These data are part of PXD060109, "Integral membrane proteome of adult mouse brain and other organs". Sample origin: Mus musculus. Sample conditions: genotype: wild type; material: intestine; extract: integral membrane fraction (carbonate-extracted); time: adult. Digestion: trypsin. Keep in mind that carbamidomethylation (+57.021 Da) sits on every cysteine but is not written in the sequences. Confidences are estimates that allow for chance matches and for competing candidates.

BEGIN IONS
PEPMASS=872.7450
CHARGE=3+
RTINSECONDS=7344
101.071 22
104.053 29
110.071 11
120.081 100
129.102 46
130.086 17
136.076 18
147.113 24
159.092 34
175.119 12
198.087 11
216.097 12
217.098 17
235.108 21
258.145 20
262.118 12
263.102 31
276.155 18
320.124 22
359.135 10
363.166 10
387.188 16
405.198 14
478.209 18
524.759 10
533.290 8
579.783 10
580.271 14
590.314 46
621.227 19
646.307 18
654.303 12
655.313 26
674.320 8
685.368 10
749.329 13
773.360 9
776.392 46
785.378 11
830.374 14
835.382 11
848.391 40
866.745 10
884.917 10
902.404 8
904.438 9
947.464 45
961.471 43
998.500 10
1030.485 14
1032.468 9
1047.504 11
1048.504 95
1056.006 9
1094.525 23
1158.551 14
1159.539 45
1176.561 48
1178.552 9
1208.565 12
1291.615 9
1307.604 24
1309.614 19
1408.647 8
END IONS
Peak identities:
  147.113 y1 +K
  276.155 y2 +E
  405.198 y3 +E
  533.290 y4 +K
  590.314 y5 +G
  776.392 y6 +W
  961.471 y8 +GQ
  1048.504 y9 +S
  524.759 y9++
  1176.561 y10 +Q
  1307.604 y11 +M
  654.303 y11++
  1408.647 y12 +T
  835.382 y14++ +FN
  884.917 y15++ +V
  998.500 y17++ +KV
  1056.006 y18++ +D
  785.378 y20+++ +GW
  263.102 b2 +FD
  320.124 b3 +G
  621.227 b5 +WD
  749.329 b6 +K
  848.391 b7 +V
  947.464 b8 +V
  1094.525 b9 +F
  1208.565 b10 +N
  1309.614 b11 +T
  655.313 b11++
  129.102 y1-H2O
  130.086 y1-NH3
  258.145 y2-H2O
  387.188 y3-H2O
  1030.485 y9-H2O
  1158.551 y10-H2O
  1159.539 y10-NH3
  579.783 y10-H2O++
  580.271 y10-NH3++
  1047.504 y18-NH3++
  830.374 b7-H2O
  1291.615 b11-H2O
  646.307 b11-H2O++
  235.108 a2
  866.745 p-H2O+++
  198.087 int. NT-H2O
  216.097 int. NT
  262.118 int. FN
  359.135 int. DGW
  363.166 int. FNT
  101.071 imm(Q)
  104.053 imm(M)
  120.081 imm(F)
  159.092 imm(W)
Likeliest peptide: FDGWDKVVFNTMQSGQWGKEEK
Chance of being right: 99%
Modified residues: none | Formula: C118H170N30O36S | Monoisotopic mass: 2615.2115 Da | Precursor mass error: +0.6 ppm | Share of listed intensity explained: 90% | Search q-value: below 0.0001 | Measured neutral mass: 2615.213 Da | Order not shown by the fragments: F1-D2, G15-Q16